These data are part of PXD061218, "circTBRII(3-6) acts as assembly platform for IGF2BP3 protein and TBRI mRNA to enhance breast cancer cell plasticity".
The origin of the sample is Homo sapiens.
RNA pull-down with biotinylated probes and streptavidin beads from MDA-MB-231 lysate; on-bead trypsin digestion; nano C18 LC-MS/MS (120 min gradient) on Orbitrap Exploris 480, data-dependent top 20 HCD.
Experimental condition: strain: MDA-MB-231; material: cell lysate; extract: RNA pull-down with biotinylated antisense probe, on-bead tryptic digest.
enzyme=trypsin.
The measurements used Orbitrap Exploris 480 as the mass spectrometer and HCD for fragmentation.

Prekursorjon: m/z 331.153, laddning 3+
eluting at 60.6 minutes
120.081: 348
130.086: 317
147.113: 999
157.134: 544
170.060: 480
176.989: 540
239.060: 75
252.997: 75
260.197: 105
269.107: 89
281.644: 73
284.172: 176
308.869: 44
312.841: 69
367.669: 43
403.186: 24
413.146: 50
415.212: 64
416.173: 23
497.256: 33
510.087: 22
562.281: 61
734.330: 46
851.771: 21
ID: WAGDFMHK
Posterior probability: 99%
Monoisotopic mass: 990.4382 Da
Explained intensity: 52%
Bonds covered: 6 of 7
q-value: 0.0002
Source protein: DNA replication ATP-dependent helicase/nuclease DNA2 (DNA2, P51530)
Location: 220-227
Precursor neutral mass: 990.437 Da
Peak labels: y1+ at 147.113; y2+ at 284.172; y3+ at 415.212; y4+ at 562.281; y4++ at 281.644; y6+ at 734.330; y6++ at 367.669; y7++ at 403.186; y1-NH3+ at 130.086; int MH at 269.107; int FMH at 416.173; F immonium at 120.081